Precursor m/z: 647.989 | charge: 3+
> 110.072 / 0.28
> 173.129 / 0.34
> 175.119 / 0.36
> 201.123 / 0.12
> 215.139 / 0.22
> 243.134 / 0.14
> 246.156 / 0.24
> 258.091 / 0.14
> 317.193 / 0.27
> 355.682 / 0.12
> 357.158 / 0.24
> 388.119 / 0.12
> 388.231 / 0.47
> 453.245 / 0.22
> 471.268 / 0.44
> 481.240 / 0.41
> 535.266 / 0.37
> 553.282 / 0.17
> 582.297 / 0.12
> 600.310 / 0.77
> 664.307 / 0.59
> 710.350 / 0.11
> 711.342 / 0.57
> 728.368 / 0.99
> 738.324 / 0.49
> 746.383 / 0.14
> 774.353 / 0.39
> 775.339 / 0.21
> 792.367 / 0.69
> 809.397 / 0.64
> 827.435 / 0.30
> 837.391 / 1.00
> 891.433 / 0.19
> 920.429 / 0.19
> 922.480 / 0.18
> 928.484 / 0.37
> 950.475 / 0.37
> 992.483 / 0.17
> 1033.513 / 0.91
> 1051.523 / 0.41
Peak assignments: 175.119 [y(1)]; 246.156 [y(2)]; 317.193 [y(3)]; 388.231 [y(4)]; 535.266 [y(5)]; 664.307 [y(6)]; 792.367 [y(7)]; 891.433 [y(8)]; 992.483 [y(9)]; 553.282 [y(10)^2]; 243.134 [b(2)]; 481.240 [b(4)]; 738.324 [b(6)]; 837.391 [b(7)]; 950.475 [b(8)]; 1051.523 [b(9)]; 471.268 [y(5)-CH4SO]; 600.310 [y(6)-CH4SO]; 728.368 [y(7)-CH4SO]; 774.353 [y(7)-H2O]; 775.339 [y(7)-NH3]; 827.435 [y(8)-CH4SO]; 928.484 [y(9)-CH4SO]; 1033.513 [b(9)-H2O]; 215.139 [a(2)]; 453.245 [a(4)]; 809.397 [a(7)]; 922.480 [a(8)]; 173.129 [internal TV-CO]; 201.123 [internal TV]; 258.091 [internal PC[Carbamidomethyl]]; 357.158 [internal PC[Carbamidomethyl]V]; 110.072 [Imm-H]
Potential peptides:
#1 LETHPC[Carbamidomethyl]VITVQEM[Oxidation]AAAR	0.99
Mods: carbamidomethylation on C6 and oxidation on M13; Molecular formula: C81H136N24O27S2; Theoretical neutral mass: 1940.9448 Da; Bond coverage: 13 of 16; Observed mass: 1940.945 Da

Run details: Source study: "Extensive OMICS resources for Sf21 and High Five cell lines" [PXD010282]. The study covers Spodoptera frugiperda and Trichoplusia ni. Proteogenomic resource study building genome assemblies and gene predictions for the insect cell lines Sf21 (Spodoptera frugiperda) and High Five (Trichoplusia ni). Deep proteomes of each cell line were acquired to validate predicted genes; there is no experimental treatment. Sample details: strain: Sf21; material: cells; extract: tryptic peptides, high pH reversed-phase prefractionated; method: MaxQuant Andromeda peak list, HCD FTMS. The digest was prepared with trypsin. Fragments with a clear isotope pattern were recalculated as singly charged ions.